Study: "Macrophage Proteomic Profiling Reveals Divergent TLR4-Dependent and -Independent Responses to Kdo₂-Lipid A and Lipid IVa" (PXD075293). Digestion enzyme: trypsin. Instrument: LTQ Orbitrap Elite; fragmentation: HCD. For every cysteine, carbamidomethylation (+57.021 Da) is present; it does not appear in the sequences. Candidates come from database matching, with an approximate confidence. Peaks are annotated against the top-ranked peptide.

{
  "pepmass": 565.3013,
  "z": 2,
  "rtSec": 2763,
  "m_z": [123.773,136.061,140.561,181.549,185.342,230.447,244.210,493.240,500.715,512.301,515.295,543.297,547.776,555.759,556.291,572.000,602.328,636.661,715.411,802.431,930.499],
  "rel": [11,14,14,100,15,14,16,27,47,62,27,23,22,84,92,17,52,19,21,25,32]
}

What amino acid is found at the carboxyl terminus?
That is arginine (R).

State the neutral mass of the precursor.
From (m/z − 1.00728) × 2 we get 1128.588 Da.

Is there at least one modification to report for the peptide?
No, none to report.

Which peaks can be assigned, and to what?
515.30 y5
602.33 y6 +S
715.41 y7 +L
930.50 y9 +QS
556.29 precursor-H2O(2+)

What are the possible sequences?
  QAQSLSSVGPR, 0.99

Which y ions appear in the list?
y5, y6, y7 and y9.

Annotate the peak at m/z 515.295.
The peak at m/z 515.295 is assigned to y5, which represents the last 5 residues (SVGPR), charge 1+.

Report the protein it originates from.
U4/U6.U5 tri-snRNP-associated protein 1 (Sart1, Q9Z315), residues 375 to 385.

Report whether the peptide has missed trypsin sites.
No, none.